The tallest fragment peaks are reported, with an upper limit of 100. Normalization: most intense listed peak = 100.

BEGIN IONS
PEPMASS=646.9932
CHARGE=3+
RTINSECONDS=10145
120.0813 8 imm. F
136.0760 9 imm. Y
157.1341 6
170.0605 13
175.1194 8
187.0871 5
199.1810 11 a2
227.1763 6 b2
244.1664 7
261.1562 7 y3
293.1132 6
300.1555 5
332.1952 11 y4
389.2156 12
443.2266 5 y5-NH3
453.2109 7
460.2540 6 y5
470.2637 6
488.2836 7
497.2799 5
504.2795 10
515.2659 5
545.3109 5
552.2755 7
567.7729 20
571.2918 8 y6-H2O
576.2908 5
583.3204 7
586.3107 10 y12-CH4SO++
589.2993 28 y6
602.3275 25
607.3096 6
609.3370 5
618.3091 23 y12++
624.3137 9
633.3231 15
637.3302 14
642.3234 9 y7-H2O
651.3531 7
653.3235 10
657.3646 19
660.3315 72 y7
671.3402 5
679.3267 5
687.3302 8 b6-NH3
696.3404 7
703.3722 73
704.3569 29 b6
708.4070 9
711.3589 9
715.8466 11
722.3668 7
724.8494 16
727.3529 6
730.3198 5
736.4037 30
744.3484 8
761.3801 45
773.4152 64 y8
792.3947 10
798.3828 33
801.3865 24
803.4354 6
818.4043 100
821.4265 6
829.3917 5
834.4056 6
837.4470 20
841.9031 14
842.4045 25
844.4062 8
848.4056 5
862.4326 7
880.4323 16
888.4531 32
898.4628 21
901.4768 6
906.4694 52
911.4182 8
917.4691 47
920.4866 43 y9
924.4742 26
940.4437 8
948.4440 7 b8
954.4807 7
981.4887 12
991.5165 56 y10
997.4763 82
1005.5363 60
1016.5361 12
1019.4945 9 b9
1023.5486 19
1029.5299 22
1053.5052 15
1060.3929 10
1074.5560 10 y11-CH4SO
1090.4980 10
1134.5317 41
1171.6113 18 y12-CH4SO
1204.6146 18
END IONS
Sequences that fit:
* LLYEANPM[+15.9949]AFLAEQAGGK: confident
Mods: oxidation on M8; Formula: C87H135N21O27S; Theoretical neutral mass: 1937.9557 Da; Precursor mass error: +1.1 ppm; Bonds covered: 10 of 17; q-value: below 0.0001; Residues the ladder does not order: Y3-N6, P7-M8, G16-K18

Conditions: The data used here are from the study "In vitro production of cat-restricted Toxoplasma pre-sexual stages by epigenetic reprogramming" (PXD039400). The study covers Homo sapiens and Toxoplasma gondii RH. Sample details: strain: RH AP2XII-1 mAID / AP2XI-2 mAID; material: infected human foreskin fibroblast cells; genotype: AP2XII-1 and AP2XI-2 conditional double knockdown (auxin-inducible degron); treatment: indole-3-acetic acid (AP2 depletion); time: 48 h; medium: DMEM with 10% fetal bovine serum. The sample was digested using trypsin. Instrument of acquisition: Q Exactive HF.